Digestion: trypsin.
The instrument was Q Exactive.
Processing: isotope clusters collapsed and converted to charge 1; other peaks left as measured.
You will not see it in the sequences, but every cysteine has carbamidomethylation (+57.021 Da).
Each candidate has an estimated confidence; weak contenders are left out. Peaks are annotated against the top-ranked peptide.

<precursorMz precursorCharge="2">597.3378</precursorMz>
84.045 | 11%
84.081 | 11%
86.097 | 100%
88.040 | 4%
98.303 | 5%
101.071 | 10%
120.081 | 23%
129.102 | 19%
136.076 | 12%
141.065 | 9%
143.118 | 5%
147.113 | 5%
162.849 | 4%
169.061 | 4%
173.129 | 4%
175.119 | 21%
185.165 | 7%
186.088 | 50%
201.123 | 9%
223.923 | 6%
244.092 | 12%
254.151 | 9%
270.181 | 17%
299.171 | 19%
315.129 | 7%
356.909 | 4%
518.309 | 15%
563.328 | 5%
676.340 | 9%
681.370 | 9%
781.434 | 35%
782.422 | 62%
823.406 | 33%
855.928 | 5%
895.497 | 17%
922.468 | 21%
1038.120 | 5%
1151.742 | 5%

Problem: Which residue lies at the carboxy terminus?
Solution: Arginine, symbol R.

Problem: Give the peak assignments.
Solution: imm(L/I) at 86.097, imm(F) at 120.081, imm(Y) at 136.076, b2-NH3 at 169.061, y1 at 175.119, b2 at 186.088, b3 at 299.171, y4 at 518.309, y5 at 681.370, y6 at 782.422, y7 at 895.497

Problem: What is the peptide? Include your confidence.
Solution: ANLLTYPFVR (prob. 99%)

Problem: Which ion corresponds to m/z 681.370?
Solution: The ion observed at m/z 681.370 is y5. It represents the last 5 residues (YPFVR), charge 1+.

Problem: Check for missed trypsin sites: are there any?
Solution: No, none.

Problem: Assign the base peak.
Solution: m/z: 86.097 | Ion: imm(L/I) | Description: the immonium ion of leucine or isoleucine